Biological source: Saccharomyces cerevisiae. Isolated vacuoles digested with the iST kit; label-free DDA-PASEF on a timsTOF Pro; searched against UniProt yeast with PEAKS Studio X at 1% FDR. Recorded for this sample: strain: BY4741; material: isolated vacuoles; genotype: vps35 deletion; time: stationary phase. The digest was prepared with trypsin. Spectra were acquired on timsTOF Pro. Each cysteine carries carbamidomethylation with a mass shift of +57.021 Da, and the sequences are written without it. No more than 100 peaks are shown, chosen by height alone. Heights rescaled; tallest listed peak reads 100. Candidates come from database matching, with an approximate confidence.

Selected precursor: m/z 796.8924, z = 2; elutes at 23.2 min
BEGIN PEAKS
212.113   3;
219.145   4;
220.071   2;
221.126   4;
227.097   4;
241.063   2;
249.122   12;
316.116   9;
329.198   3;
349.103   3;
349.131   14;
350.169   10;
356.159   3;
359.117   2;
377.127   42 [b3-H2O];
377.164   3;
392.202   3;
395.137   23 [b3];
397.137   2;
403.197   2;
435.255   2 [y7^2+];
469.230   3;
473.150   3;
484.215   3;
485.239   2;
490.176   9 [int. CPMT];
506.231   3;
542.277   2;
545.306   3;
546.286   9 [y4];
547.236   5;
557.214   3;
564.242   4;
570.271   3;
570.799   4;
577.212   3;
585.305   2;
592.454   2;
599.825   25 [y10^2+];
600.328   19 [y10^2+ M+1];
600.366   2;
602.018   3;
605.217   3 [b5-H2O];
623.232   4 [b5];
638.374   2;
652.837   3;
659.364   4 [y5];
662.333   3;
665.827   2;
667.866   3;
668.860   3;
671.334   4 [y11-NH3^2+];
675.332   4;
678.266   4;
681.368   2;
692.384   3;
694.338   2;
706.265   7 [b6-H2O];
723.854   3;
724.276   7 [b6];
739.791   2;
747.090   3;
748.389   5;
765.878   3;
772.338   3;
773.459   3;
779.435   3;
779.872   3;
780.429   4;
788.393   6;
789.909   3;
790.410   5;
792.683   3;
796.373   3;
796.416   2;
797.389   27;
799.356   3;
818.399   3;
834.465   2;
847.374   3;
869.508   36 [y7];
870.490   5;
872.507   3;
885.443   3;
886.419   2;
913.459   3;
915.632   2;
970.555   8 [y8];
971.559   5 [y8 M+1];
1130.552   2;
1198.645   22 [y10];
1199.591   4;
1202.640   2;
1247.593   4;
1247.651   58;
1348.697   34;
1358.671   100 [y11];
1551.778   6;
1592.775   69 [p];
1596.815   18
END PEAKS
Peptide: FSCPMTPLLEELR (confidence 99%)
Mods: only the fixed ones
Mass error: -2.3 ppm
Share of listed intensity explained: 49%
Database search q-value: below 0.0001
Protein's organism: Saccharomyces cerevisiae
Observed mass: 1591.770 Da
Order not fixed by the main ion series: F1-S2, P4-M5, P7-L8, E10-R13